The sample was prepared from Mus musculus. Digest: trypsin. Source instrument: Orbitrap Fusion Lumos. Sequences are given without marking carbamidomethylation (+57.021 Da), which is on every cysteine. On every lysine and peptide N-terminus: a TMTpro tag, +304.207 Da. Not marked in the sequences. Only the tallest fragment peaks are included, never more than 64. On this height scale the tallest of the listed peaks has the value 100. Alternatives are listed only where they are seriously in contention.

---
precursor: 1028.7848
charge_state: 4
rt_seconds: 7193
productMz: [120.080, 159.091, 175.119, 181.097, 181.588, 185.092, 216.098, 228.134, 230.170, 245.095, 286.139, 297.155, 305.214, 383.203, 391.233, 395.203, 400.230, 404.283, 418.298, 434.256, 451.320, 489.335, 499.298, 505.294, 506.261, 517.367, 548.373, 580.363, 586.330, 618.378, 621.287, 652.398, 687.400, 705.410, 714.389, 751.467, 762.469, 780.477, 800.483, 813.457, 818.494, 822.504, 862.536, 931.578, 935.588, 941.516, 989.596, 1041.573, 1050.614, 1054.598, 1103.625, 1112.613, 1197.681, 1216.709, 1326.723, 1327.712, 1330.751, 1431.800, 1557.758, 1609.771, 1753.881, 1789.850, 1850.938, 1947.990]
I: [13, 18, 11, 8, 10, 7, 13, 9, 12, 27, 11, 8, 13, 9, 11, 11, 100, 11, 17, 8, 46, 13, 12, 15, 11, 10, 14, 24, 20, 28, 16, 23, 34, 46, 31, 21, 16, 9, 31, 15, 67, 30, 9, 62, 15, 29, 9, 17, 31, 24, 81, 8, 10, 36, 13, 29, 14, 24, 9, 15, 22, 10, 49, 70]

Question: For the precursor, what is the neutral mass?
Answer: 4111.110 Da, calculated as (m/z − 1.00728) × 4.

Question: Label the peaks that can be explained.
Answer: y4 (400.230); b8 (1103.625); y18 (1947.990); b5 (818.494); b6 (931.578); y17 (1850.938); b4 (705.410); b9 (1216.709); b4-H2O (687.400); b5-H2O (800.483); y7 (714.389); y9 (941.516); y12 (1327.712); b3 (618.378); int. PM(+15.99) (245.095); y10 (1054.598); b11 (1431.800); y16 (1753.881); y6 (586.330); immonium W (159.091); int. PPPVDD (621.287); b2 (505.294); y8 (813.457); b10 (1330.751); int. NT (216.098); intact tag (305.214); y5 (499.298); y1 (175.119); int. PPPV (391.233); int. PPPVD (506.261); int. IGD (286.139); y4-NH3 (383.203); y14 (1557.758); int. IN (228.134); b1 (434.256)

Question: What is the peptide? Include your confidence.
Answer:
- EALSIIGDINTTTVSTPM(+15.99)PPPVDDSWLQVQSVPAGR (prob. 0.99)

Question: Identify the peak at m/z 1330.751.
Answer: m/z 1330.751: b10, the first 10 residues (EALSIIGDIN), charge 1+.

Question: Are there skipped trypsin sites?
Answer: There are none.

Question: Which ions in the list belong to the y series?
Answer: y1, y4, y5, y6, y7, y8, y9, y10, y12, y14, y16, y17 and y18.

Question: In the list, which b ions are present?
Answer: b1, b2, b3, b4, b5, b6, b8, b9, b10 and b11.